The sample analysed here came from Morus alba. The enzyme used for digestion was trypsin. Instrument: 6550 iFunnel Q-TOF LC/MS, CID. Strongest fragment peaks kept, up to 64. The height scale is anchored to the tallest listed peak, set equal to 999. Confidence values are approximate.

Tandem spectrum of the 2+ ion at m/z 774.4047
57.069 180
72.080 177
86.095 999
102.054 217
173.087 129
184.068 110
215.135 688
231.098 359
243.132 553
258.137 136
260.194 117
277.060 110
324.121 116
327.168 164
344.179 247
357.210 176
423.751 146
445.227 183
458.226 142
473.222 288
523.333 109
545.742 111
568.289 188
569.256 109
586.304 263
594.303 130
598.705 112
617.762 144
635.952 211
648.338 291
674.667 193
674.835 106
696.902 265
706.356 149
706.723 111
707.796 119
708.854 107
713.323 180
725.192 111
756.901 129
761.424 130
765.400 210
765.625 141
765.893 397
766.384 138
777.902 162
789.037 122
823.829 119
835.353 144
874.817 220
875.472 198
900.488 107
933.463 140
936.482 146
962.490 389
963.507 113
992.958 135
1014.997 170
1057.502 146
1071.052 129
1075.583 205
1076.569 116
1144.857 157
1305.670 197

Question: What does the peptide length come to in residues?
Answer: Number of residues: 14.

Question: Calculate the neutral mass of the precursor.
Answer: 1546.795 Da, the result of (m/z minus 1.00728) times 2.

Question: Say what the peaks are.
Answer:
- y_2, 260.194
- y_6, 648.338
- y_7, 761.424
- y_8, 875.472
- y_9, 962.490
- y_10, 1075.583
- y_12, 1305.670
- b_2, 243.132
- b_3, 344.179
- b_4, 473.222
- b_5, 586.304
- y_11-NH3 2+, 594.303
- y_13-H2O 2+, 708.854
- b_5-H2O, 568.289
- a_2, 215.135
- a_4, 445.227
- parent-H2O 2+, 765.400
- parent-NH3 2+, 765.893
- internal ET, 231.098
- Imm-L/I, 86.095
- Imm-E, 102.054

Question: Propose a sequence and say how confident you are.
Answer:
* IETELSNICDGILK (secure)

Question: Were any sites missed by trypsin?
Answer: None present.

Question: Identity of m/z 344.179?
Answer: The signal at m/z 344.179 corresponds to b_3, namely the first 3 residues (IET), charge 1+.